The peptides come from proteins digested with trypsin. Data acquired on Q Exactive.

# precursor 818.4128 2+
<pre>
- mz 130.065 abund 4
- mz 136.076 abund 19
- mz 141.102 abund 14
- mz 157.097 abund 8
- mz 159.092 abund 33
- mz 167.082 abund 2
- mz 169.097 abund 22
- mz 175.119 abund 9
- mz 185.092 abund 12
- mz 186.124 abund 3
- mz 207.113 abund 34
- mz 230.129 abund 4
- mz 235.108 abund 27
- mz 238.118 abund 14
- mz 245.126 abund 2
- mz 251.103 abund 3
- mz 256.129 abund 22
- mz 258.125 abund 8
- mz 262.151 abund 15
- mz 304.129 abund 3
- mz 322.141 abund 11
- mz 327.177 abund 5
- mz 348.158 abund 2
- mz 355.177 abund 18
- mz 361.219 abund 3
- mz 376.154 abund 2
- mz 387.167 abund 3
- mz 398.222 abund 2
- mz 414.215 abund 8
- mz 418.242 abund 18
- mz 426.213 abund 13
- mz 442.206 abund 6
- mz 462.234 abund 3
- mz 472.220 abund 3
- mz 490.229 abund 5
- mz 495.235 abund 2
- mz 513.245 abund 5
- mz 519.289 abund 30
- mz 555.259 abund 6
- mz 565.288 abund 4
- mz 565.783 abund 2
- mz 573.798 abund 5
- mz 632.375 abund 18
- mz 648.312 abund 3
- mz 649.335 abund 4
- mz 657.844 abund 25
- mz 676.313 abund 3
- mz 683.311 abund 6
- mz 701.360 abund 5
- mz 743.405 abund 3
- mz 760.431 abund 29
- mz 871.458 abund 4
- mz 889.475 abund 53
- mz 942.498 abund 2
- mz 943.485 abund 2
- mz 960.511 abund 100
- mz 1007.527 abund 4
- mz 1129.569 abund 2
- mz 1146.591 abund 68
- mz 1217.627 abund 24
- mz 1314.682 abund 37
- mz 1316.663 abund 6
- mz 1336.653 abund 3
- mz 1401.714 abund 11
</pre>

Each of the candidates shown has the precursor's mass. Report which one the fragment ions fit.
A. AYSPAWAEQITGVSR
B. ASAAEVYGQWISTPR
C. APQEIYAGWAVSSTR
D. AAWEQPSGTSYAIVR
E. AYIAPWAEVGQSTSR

AYSPAWAEQITGVSR, choice A. Matched b and y ions per candidate: 20 for A, 1 for B, 2 for C, 2 for D and 5 for E.

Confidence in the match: near certain, 99%
Annotation: immonium Y at 136.076 | internal-PA-28 at 141.102 | internal-GV at 157.097 | immonium W at 159.092 | internal-SP-18 at 167.082 | internal-PA at 169.097 | y1 at 175.119 | internal-SP at 185.092 | a2 at 207.113 | internal-AW-28 at 230.129 | b2 at 235.108 | internal-SPA-18 at 238.118 | y2-17 at 245.126 | internal-YS at 251.103 | internal-SPA at 256.129 | internal-AW at 258.125 | y2 at 262.151 | b3-18 at 304.129 | b3 at 322.141 | internal-YSP at 348.158 | internal-PAW at 355.177 | y3 at 361.219 | internal-WAE at 387.167 | y4 at 418.242 | internal-PAWA at 426.213 | internal-SPAW at 442.206 | a5 at 462.234 | b5-18 at 472.220 | b5 at 490.229 | y5 at 519.289 | internal-PAWAE at 555.259 | y10-17^2 at 565.288 | y10^2 at 573.798 | y6 at 632.375 | a6 at 648.312 | y12-17^2 at 649.335 | y12^2 at 657.844 | b6 at 676.313 | internal-PAWAEQ at 683.311 | y13^2 at 701.360 | y7-17 at 743.405 | y7 at 760.431 | y8-18 at 871.458 | y8 at 889.475 | y9-18 at 942.498 | y9-17 at 943.485 | y9 at 960.511 | y10-17 at 1129.569 | y10 at 1146.591 | y11 at 1217.627 | y12 at 1314.682 | y13 at 1401.714